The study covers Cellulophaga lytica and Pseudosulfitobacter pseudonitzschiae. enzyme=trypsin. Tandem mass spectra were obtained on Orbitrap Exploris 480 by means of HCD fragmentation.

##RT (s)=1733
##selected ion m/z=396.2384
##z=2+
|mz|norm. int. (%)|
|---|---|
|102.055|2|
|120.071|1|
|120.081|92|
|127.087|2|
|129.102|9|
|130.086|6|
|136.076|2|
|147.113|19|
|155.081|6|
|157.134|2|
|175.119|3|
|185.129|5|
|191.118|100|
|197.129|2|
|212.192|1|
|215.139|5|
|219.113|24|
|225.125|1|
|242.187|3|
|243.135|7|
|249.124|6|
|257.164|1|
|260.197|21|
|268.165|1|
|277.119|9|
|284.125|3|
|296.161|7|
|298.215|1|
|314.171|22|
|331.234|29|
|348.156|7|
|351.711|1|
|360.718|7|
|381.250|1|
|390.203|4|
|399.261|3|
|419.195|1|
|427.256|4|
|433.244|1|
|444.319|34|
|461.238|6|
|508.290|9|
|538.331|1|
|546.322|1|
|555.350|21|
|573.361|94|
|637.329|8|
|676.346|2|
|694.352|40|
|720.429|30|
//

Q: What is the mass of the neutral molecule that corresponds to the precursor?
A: 790.462 Da, which is the difference m/z − 1.00728 multiplied by 2.

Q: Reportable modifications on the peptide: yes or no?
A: No reportable modification.

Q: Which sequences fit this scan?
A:
  AFEIALK (near certain, 99%)

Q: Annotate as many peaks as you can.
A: 191.12 is a2, 573.36 is y5, 120.08 is imm(F), 444.32 is y4, 720.43 is y6, 331.23 is y3, 219.11 is b2, 314.17 is EIA internal, 555.35 is y5-H2O, 260.20 is y2, 147.11 is y1, 277.12 is FE internal, 129.10 is y1-H2O, 296.16 is EIA-H2O internal, 348.16 is b3, 360.72 is y6(2+), 243.14 is EI internal, 461.24 is b4, 130.09 is y1-NH3, 249.12 is FE-CO internal, 185.13 is IA internal, 215.14 is EI-CO internal, 427.26 is EIAL internal, 390.20 is FEI internal, 242.19 is y2-H2O, 102.06 is imm(E), 157.13 is IA-CO internal, 225.13 is EI-H2O internal, 351.71 is y6-H2O(2+), 298.22 is IAL internal, 433.24 is a4

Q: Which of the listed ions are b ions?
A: b2, b3 and b4.

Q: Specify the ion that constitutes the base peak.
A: m/z 191.118: a2, the first 2 residues (AF), charge 1+, minus CO.